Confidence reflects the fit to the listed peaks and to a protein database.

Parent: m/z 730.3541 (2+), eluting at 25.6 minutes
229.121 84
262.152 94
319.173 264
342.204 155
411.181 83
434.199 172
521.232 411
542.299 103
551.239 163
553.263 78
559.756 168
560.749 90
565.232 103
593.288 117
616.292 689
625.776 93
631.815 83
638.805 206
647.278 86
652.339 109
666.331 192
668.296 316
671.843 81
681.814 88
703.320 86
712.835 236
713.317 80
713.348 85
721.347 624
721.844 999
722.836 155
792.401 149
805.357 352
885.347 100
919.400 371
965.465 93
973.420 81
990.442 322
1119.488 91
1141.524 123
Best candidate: EVIQANHFSN[Deamidated]GSR
Confidence in the match: very high
Modifications: deamidation on N10; Bonds covered: 10 of 12; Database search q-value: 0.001; Measured neutral mass: 1458.694 Da
What each peak is: 262.152 is y2, 319.173 is y3, 434.199 is y4, 521.232 is y5, 668.296 is y6, 805.357 is y7, 919.400 is y8, 990.442 is y9, 559.756 is y10^2, 616.292 is y11^2, 229.121 is b2, 342.204 is b3, 792.401 is b7, 1141.524 is b10, 973.420 is y9-NH3, 551.239 is y10-NH3^2, 721.347 is p-H2O^2, 721.844 is p-NH3^2

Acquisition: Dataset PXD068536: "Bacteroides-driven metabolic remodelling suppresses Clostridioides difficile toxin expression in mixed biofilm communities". Sample species: Phocaeicola dorei CL02T00C15. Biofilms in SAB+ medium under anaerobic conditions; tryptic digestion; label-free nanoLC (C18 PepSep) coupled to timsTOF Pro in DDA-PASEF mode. Experimental condition: strain: CL02T00C15; medium: SAB+ broth. Proteins were cut into peptides with trypsin. What were the spectra measured on? timsTOF Pro.